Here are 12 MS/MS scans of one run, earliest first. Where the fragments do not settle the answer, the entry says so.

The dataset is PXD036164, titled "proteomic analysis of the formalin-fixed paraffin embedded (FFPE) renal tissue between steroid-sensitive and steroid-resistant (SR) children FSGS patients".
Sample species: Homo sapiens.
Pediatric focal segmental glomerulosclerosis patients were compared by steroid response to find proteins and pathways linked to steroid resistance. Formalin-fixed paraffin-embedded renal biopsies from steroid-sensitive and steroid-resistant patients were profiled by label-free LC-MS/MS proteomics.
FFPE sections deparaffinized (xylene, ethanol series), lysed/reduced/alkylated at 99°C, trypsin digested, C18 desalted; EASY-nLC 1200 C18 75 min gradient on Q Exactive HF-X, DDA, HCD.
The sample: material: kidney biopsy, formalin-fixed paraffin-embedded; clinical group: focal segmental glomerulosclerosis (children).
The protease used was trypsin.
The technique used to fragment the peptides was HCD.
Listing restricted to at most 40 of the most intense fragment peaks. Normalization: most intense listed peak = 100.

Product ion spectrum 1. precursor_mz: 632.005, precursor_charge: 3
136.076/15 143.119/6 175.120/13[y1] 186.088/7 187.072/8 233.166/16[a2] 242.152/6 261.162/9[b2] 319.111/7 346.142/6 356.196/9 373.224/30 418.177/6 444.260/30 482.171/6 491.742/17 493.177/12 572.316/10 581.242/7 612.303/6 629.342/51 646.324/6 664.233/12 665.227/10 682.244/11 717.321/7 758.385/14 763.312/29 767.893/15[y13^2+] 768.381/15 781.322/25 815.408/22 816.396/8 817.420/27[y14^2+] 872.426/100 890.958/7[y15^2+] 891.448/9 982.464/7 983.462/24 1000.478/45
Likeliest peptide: LFVGGIK[Methyl]EDTEEHHLR (20%); alternatively IFVGGIK[Methyl]EDTEEHHLR (5%)
These differ only by I and L, which have the same mass.
Neutral mass: 1892.993 Da

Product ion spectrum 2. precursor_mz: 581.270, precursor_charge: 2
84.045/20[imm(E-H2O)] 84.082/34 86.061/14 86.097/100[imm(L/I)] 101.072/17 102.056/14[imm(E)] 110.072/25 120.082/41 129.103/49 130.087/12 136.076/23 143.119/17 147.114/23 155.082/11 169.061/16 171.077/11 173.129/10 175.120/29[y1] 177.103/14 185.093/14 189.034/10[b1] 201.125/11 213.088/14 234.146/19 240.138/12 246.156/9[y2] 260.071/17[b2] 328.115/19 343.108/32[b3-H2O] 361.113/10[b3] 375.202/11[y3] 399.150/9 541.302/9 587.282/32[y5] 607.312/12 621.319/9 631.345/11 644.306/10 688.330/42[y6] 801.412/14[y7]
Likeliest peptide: [Formyl]-C[Carbamidomethyl]ATITPDEAR (90%)
Monoisotopic mass: 1160.5132 Da; Share of listed intensity explained: 42%; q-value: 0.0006; Source protein: Isocitrate dehydrogenase [NADP], mitochondrial (IDH2, P48735); Protein's organism: Homo sapiens; Neutral mass: 1160.525 Da

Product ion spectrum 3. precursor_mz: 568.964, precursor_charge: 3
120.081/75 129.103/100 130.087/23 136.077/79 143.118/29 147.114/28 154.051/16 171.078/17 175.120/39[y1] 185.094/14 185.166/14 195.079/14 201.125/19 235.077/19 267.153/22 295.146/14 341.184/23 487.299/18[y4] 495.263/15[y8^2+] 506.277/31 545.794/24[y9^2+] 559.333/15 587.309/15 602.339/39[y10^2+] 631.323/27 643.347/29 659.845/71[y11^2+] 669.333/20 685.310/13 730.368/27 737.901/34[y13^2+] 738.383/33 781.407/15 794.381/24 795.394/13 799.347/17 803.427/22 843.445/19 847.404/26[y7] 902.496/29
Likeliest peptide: ETGVDLTK[Methyl]DNMALQR (85%)
Monoisotopic mass: 1703.8512 Da; Share of listed intensity explained: 24%; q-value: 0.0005; Source protein: Stress-70 protein, mitochondrial (HSPA9, P38646); Protein's organism: Homo sapiens; Neutral mass: 1703.870 Da

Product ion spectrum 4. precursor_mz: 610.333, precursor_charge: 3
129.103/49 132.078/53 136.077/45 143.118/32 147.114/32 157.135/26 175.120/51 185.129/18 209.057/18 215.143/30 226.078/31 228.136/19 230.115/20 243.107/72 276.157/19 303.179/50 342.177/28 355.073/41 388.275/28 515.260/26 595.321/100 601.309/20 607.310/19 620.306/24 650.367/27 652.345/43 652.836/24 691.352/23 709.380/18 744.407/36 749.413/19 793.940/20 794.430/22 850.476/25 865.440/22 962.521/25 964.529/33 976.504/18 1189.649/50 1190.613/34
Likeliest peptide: no reliable match
Neutral mass: 1827.977 Da

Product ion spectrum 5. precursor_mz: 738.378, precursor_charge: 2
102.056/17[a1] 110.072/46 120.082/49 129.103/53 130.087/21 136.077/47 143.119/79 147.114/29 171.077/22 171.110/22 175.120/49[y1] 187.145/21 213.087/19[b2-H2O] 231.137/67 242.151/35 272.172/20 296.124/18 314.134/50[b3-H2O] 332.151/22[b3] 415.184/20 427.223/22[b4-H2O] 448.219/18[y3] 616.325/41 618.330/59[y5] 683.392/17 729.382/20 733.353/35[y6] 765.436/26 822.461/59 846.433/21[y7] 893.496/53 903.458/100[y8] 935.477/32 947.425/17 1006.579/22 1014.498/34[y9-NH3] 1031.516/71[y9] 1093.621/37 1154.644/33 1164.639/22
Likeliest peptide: ETTIQGLDGLSE[Carbamidomethyl]R (75%)
Neutral mass: 1474.741 Da

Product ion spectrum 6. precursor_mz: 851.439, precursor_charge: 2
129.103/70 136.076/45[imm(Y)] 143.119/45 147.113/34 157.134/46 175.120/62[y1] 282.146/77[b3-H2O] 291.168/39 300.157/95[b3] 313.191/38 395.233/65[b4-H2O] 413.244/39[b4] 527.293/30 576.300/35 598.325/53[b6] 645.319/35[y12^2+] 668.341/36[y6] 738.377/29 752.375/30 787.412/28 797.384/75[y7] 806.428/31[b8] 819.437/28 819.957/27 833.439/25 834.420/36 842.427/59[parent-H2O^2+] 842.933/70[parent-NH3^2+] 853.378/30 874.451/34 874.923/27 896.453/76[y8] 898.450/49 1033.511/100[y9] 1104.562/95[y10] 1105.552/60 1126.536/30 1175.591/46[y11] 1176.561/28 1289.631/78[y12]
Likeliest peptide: [Formyl]-GITINAAHVEYSTAAR (90%)
Monoisotopic mass: 1700.8482 Da; Share of listed intensity explained: 59%; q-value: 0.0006; Source protein: Elongation factor Tu, mitochondrial (TUFM, P49411); Protein's organism: Homo sapiens; Neutral mass: 1700.863 Da

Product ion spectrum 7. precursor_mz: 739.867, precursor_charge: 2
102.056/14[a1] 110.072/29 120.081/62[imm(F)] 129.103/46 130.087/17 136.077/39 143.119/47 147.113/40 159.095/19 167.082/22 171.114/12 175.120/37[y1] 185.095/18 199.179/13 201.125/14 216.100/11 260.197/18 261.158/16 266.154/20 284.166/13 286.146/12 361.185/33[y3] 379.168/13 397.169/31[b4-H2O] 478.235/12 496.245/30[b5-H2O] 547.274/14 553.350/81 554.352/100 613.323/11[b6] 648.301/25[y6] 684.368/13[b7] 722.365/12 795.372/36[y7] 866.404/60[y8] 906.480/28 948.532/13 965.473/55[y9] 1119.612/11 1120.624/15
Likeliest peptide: [Formyl]-TTPSVVAFTADGER (35%)
Neutral mass: 1477.719 Da

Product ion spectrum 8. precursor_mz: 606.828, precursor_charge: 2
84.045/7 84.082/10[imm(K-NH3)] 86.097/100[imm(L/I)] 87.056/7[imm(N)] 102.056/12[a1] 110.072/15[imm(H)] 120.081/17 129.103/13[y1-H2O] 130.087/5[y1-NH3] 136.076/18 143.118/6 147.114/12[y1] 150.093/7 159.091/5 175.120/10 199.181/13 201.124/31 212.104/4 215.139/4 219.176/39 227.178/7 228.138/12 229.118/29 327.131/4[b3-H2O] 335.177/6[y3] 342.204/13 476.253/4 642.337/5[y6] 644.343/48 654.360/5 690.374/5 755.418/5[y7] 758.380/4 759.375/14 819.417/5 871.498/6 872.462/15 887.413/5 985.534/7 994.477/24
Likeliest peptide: [Formyl]-TNTLLGHLMGK (35%)
Neutral mass: 1211.641 Da

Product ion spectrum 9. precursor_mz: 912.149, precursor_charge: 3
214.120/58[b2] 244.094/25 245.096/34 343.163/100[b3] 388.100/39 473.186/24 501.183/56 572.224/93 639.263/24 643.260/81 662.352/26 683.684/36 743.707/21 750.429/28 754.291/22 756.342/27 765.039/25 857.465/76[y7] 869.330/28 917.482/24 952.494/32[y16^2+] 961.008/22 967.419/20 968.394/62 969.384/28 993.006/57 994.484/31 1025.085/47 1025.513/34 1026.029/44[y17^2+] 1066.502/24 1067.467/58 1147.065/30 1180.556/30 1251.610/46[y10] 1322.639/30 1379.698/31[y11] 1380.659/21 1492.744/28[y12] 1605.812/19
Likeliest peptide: VNEVNQFAAK[Formyl]LIQEQHPEEELIK (40%)
Neutral mass: 2733.425 Da

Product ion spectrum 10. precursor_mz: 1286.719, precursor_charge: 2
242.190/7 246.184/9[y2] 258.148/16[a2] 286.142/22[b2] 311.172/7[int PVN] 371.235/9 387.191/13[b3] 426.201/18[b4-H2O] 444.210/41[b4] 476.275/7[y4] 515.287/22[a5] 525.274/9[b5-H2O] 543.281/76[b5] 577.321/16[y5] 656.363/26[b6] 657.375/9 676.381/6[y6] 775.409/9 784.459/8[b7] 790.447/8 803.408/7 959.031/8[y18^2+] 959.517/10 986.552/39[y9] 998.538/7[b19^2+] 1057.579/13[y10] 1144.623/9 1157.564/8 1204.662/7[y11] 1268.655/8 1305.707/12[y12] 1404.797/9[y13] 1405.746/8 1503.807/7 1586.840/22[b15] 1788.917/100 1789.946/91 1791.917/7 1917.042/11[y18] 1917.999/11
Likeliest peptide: [Carbamidomethyl]-VETGVLKPGMVVTFAPVNVTTEVK (75%)
Neutral mass: 2571.423 Da

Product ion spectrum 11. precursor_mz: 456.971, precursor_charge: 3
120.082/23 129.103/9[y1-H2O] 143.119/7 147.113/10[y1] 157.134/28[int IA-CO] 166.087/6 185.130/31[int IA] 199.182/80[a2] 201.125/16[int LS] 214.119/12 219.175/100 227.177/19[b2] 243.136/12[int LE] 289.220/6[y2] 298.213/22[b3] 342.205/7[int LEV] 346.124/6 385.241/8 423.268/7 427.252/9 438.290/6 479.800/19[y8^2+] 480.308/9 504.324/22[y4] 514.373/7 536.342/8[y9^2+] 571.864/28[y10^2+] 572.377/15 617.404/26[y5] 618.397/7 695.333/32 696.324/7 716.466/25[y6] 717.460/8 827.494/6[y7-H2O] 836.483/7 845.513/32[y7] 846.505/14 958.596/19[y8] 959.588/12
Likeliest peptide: LIALLEVLSQK[Methyl]K (90%)
Monoisotopic mass: 1367.8752 Da; Share of listed intensity explained: 58%; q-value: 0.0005; Source protein: Filamin-A (FLNA, P21333); Protein's organism: Homo sapiens; Neutral mass: 1367.891 Da

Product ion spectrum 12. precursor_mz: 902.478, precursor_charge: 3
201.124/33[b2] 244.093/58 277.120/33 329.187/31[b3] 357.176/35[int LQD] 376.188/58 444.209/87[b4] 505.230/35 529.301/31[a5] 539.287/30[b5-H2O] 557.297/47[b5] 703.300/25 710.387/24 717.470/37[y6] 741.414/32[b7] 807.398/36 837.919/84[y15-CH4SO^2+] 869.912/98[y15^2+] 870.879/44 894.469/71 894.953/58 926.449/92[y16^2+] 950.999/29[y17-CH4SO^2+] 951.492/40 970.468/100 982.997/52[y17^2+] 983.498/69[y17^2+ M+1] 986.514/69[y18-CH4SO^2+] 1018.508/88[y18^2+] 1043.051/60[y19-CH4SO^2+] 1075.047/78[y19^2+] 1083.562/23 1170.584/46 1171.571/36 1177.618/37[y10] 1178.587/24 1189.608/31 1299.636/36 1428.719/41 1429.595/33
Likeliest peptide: SLQDIIAILGM[Oxidation]DELSEEDK[Methyl]LTVSR (30%)
Neutral mass: 2704.412 Da